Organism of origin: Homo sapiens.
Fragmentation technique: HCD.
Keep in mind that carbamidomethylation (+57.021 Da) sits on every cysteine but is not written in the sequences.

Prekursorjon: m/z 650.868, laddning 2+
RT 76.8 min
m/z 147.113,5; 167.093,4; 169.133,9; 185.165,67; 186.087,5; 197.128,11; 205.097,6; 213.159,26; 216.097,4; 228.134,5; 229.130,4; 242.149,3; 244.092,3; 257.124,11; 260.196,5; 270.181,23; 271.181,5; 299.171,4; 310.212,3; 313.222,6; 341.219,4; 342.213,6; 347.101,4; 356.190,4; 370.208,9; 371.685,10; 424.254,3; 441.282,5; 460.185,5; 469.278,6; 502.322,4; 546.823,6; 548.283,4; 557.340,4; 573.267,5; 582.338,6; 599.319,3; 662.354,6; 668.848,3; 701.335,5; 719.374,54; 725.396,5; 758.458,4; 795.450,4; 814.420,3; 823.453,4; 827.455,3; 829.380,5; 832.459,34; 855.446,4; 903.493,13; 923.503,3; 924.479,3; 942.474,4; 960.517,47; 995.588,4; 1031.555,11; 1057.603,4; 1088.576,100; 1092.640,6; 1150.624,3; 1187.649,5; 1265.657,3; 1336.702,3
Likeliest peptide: LVGAGAIGCELLK
Certainty: secure, 99%
Other contenders: nothing close
Monoisotopic mass: 1299.7221 Da; Measured neutral mass: 1299.721 Da; Order taken from the database: E10-L11
Interpreted peaks: 147.11 -> y1, 185.17 -> a2, 186.09 -> int GAG, 213.16 -> b2, 228.13 -> int VGA, 242.15 -> int GAI, 257.12 -> int GAGA, 260.20 -> y2, 270.18 -> b3, 299.17 -> int GAIG, 313.22 -> a4, 341.22 -> b4, 347.10 -> int GCE, 441.28 -> a6, 460.19 -> int IGCE, 469.28 -> b6, 502.32 -> y4, 662.35 -> y5, 719.37 -> y6, 832.46 -> y7, 903.49 -> y8, 960.52 -> y9, 1031.56 -> y10, 1088.58 -> y11, 1187.65 -> y12